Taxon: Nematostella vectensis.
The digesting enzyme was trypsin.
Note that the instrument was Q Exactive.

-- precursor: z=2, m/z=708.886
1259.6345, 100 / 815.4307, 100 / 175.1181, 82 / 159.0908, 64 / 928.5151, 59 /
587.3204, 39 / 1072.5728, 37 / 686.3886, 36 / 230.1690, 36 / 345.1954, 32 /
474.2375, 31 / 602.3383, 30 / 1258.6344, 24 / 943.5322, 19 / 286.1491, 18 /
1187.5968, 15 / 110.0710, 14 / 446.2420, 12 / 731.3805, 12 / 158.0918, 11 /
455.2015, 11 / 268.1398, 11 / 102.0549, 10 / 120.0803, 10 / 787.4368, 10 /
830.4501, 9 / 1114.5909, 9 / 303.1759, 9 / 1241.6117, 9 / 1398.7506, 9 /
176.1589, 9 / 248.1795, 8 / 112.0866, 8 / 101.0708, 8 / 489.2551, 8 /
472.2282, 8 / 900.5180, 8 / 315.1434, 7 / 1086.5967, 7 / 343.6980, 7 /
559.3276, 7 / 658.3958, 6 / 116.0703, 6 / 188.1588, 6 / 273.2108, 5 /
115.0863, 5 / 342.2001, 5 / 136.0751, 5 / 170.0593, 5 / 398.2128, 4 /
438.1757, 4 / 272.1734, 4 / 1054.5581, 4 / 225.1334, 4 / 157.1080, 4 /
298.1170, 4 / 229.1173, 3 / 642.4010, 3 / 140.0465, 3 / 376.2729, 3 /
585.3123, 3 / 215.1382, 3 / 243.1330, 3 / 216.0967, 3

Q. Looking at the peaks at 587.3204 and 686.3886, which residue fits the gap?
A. The spacing comes out at 99.0682. That corresponds to valine (V), residue mass 99.0684.

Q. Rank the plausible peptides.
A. [+229.1629]-DELVELWQR [0.99]

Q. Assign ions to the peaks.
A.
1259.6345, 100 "?" / 815.4307, 100 "b5" / 175.1181, 82 "y1" / 159.0908, 64 "immonium W" / 928.5151, 59 "b6" /
587.3204, 39 "b3" / 1072.5728, 37 "y8" / 686.3886, 36 "b4" / 230.1690, 36 "tag ion" / 345.1954, 32 "b1" /
474.2375, 31 "b2" / 602.3383, 30 "y4" / 1258.6344, 24 "?" / 943.5322, 19 "y7" / 286.1491, 18 "y2-NH3" /
1187.5968, 15 "?" / 110.0710, 14 "?" / 446.2420, 12 "a2" / 731.3805, 12 "y5" / 158.0918, 11 "y1-NH3" /
455.2015, 11 "?" / 268.1398, 11 "?" / 102.0549, 10 "immonium E" / 120.0803, 10 "?" / 787.4368, 10 "a5" /
830.4501, 9 "y6" / 1114.5909, 9 "b7" / 303.1759, 9 "y2" / 1241.6117, 9 "?" / 1398.7506, 9 "?" /
176.1589, 9 "?" / 248.1795, 8 "?" / 112.0866, 8 "immonium R-NH3" / 101.0708, 8 "immonium Q" / 489.2551, 8 "y3" /
472.2282, 8 "y3-NH3" / 900.5180, 8 "a6" / 315.1434, 7 "internal WQ" / 1086.5967, 7 "a7" / 343.6980, 7 "?" /
559.3276, 7 "a3" / 658.3958, 6 "a4" / 116.0703, 6 "?" / 188.1588, 6 "?" / 273.2108, 5 "?" /
115.0863, 5 "?" / 342.2001, 5 "internal ELV" / 136.0751, 5 "?" / 170.0593, 5 "?" / 398.2128, 4 "?" /
438.1757, 4 "?" / 272.1734, 4 "?" / 1054.5581, 4 "y8-H2O" / 225.1334, 4 "?" / 157.1080, 4 "y1-H2O" /
298.1170, 4 "?" / 229.1173, 3 "internal VE" / 642.4010, 3 "?" / 140.0465, 3 "?" / 376.2729, 3 "?" /
585.3123, 3 "y4-NH3" / 215.1382, 3 "internal EL-CO" / 243.1330, 3 "internal EL" / 216.0967, 3 "?"

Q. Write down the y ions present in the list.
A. y1, y2, y3, y4, y5, y6, y7 and y8.